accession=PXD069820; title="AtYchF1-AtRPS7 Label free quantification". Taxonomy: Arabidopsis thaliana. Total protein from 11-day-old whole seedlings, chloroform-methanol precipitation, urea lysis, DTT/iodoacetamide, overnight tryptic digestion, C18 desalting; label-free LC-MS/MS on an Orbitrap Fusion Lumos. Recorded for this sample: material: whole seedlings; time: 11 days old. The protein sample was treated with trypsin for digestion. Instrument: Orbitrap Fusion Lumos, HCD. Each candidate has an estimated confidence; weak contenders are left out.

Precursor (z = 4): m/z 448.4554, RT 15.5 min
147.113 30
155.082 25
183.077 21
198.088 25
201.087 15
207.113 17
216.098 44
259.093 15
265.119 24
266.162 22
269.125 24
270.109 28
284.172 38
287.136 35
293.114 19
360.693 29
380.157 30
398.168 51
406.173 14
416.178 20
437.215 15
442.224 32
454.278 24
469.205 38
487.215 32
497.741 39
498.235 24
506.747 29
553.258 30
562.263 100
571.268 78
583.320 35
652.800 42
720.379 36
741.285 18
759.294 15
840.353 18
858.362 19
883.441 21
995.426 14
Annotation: y1 +K at 147.11, y2 +H at 284.17, y4 +AV at 454.28, y5 +E at 583.32, y6 +H at 720.38, y6^2+ at 360.69, y7 +Y at 883.44, y7^2+ at 442.22, y8^2+ +E at 506.75, y9^2+ +E at 571.27, y10^2+ +Y at 652.80, b2 +EA at 201.09, b4 +SQ at 416.18, b5 +A at 487.22, y2-18 at 266.16, y8-18^2+ at 497.74, y8-17^2+ at 498.24, y9-18^2+ at 562.26, b2-18 at 183.08, b3-18 at 270.11, b4-18 at 398.17, b5-18 at 469.21, internal-SQ-18 at 198.09, internal-SQ at 216.10, internal-EE at 259.09, internal-YE-28 at 265.12, internal-ASQ-18 at 269.13, internal-ASQ at 287.14, internal-YE at 293.11, internal-HEAV at 437.22
Shortlist:
- EASQAYEEYHEAVHK (confidence 99%)
Molecular formula: C78H111N21O28 | Monoisotopic mass: 1789.7907 Da | Precursor error: +1.0 ppm | Explained intensity: 83% | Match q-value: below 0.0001 | Measured neutral mass: 1789.792 Da | Order taken from the database: E1-A2, S3-Q4, A12-V13